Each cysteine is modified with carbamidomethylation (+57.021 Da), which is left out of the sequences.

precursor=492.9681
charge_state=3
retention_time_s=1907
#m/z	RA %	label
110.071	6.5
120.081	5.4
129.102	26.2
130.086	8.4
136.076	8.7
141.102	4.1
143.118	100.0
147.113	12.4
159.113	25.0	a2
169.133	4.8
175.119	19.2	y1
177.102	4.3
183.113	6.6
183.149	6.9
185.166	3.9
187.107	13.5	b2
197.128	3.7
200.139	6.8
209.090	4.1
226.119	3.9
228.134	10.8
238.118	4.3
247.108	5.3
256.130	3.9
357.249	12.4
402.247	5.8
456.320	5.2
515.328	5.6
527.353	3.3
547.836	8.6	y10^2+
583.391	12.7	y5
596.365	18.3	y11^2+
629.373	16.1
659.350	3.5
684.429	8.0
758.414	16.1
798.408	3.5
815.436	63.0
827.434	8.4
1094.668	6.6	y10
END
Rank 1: SVVPPATNKPVVLR (90%)
Formula: C67H117N19O18; Monoisotopic mass: 1475.8824 Da; Error: +0.0 ppm; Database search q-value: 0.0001; Source protein: 3-hydroxy-5-phosphonooxypentane-2,4-dione thiolase (lsrF, Q8XAZ1); Residues: 94-107; Residues the ladder does not order: S1-V2, P5-K9, P10-L13

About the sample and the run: The sample was taken from Escherichia coli. Protein cleavage by trypsin. Mass spectrometer Q Exactive, fragmentation HCD.